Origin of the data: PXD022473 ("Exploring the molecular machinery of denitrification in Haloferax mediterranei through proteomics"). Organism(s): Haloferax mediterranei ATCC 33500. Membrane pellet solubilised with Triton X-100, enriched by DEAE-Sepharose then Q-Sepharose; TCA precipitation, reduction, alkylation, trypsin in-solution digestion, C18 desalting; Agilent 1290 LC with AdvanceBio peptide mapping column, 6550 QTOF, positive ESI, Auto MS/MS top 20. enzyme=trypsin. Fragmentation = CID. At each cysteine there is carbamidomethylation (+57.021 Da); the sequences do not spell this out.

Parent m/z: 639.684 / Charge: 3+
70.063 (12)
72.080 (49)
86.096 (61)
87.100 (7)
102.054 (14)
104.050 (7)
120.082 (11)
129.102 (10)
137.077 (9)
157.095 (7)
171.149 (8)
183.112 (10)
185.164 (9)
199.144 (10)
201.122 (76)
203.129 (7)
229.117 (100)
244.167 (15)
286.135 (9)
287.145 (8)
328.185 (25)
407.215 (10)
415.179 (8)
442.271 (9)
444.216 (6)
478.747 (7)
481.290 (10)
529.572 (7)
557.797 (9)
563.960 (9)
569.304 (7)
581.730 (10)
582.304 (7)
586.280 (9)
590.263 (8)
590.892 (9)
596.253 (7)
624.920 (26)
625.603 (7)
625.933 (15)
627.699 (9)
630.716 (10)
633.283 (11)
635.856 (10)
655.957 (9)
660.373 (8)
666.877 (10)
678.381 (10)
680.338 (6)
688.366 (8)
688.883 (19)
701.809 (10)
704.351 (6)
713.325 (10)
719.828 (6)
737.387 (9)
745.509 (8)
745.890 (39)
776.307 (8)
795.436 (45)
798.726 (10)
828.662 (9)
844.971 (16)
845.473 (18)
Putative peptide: DLVVDGLEDIGLHVPTPK, high, 90%
Molecular formula: C86H141N21O28
Monoisotopic mass: 1916.0255 Da
Matched intensity: 59%
Bond coverage: 7 of 17
Protein match: Aminotransferase (avtA, I3R555)
Position in protein: 292-309
Species: Haloferax mediterranei
Neutral mass: 1916.030 Da
Stretches of unproven order: D1-L2, D5-D9, I10-L12, H13-V14, P15-T16, P17-K18
Fragment assignments:
70.063 (12) = imm. P
72.080 (49) = imm. V
86.096 (61) = imm. L/I
87.100 (7) = imm. L/I isotope
102.054 (14) = imm. E
104.050 (7) = unknown
120.082 (11) = unknown
129.102 (10) = y1-H2O+
137.077 (9) = unknown
157.095 (7) = unknown
171.149 (8) = internal VV-CO
183.112 (10) = unknown
185.164 (9) = unknown
199.144 (10) = internal VV
201.122 (76) = a2+
203.129 (7) = unknown
229.117 (100) = b2+
244.167 (15) = y2+
286.135 (9) = unknown
287.145 (8) = unknown
328.185 (25) = b3+
407.215 (10) = unknown
415.179 (8) = internal DGLE
442.271 (9) = y4+
444.216 (6) = unknown
478.747 (7) = unknown
481.290 (10) = y9++
529.572 (7) = unknown
557.797 (9) = unknown
563.960 (9) = unknown
569.304 (7) = unknown
581.730 (10) = unknown
582.304 (7) = unknown
586.280 (9) = unknown
590.263 (8) = unknown
590.892 (9) = unknown
596.253 (7) = unknown
624.920 (26) = unknown
625.603 (7) = unknown
625.933 (15) = unknown
627.699 (9) = unknown
630.716 (10) = unknown
633.283 (11) = unknown
635.856 (10) = unknown
655.957 (9) = unknown
660.373 (8) = y6-H2O+
666.877 (10) = unknown
678.381 (10) = y6+
680.338 (6) = unknown
688.366 (8) = unknown
688.883 (19) = unknown
701.809 (10) = unknown
704.351 (6) = unknown
713.325 (10) = unknown
719.828 (6) = unknown
737.387 (9) = y14-NH3++
745.509 (8) = unknown
745.890 (39) = y14++
776.307 (8) = unknown
795.436 (45) = y15++
798.726 (10) = unknown
828.662 (9) = unknown
844.971 (16) = y16++
845.473 (18) = y16++ isotope